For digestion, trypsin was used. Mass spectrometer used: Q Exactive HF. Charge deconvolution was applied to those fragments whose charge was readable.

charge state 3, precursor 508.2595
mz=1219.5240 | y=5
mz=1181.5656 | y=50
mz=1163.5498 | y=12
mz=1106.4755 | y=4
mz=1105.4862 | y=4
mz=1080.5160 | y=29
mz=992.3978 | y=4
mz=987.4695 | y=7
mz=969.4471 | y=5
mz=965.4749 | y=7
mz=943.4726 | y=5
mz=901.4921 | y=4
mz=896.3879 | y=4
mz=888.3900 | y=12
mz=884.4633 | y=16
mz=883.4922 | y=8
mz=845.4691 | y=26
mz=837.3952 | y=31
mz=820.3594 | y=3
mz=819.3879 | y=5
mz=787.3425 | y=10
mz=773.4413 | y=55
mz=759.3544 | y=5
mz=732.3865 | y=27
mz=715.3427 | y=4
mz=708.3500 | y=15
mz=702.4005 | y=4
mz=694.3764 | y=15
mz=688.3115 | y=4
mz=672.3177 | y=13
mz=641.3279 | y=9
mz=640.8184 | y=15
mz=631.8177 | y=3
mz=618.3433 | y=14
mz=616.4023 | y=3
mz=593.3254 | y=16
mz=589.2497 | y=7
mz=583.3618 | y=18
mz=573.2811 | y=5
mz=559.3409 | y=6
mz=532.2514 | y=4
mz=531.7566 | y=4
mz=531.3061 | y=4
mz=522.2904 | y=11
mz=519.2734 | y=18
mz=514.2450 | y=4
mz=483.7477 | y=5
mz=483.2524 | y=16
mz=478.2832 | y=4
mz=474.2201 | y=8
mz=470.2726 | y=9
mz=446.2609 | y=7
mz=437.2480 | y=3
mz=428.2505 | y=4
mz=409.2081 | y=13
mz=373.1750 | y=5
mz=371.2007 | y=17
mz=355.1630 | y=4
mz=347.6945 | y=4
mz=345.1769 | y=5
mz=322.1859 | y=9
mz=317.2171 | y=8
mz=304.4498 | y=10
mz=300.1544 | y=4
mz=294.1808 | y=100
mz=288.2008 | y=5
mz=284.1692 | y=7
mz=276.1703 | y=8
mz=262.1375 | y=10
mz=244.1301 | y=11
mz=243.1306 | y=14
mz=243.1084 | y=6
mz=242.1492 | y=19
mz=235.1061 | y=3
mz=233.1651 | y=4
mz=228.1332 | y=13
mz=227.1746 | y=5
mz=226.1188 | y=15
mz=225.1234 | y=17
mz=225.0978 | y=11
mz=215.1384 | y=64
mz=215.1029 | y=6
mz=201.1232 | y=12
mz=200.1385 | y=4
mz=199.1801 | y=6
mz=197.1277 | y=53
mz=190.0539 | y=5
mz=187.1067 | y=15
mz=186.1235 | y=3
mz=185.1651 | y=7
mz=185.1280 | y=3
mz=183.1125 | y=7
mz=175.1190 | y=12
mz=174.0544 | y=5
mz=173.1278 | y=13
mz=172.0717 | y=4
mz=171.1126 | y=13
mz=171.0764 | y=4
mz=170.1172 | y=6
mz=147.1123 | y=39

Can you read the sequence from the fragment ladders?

The uncharged mass of the precursor at m/z 508.2595 (3+) is 1521.757 Da.

y ladder as read from the C-terminus, with water plus a proton (19.018) as the base:
y1 147.1123: +128.0945 = K
y2 294.1808: +147.0685 = F
y3 409.2081: +115.0273 = D
y4 522.2904: +113.0823 = L/I
y5 593.3254: +71.0350 = A
y6 708.3500: +115.0246 = D
y7 837.3952: +129.0452 = E
y8 965.4749: +128.0797 = K
y9 1080.5160: +115.0411 = D
y10 1181.5656: +101.0496 = T
From the last y ion up to MH+: 341.20 = a gap (residues unknown)

So far the sequence reads <gap 341.20>TDKEDALDFK, with masses in place of the unread parts. Leu and Ile weigh the same, so both are written L.

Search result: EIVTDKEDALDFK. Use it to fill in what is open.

341.20 = EIV (calculated 341.195)
Calculated mass 1521.756 Da; observed 1521.757 Da.

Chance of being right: 0.99
Peak identities:
  294.1808 y2
  215.1384 a2
  1181.5656 y10
  147.1123 y1
  837.3952 y7
  1080.5160 y9
  225.1234 b2-H2O
  593.3254 y5
  483.2524 y8++
  640.8184 y11++
  708.3500 y6
  243.1306 b2
  409.2081 y3
  1163.5498 y10-H2O
  522.2904 y4
  276.1703 y2-H2O
  474.2201 internal TDKE
  965.4749 y8
  345.1769 internal TDK
  819.3879 y7-H2O
  300.1544 internal DAL
  532.2514 y9-NH3++
  531.7566 y9-H2O++
  820.3594 y7-NH3
  631.8177 y11-H2O++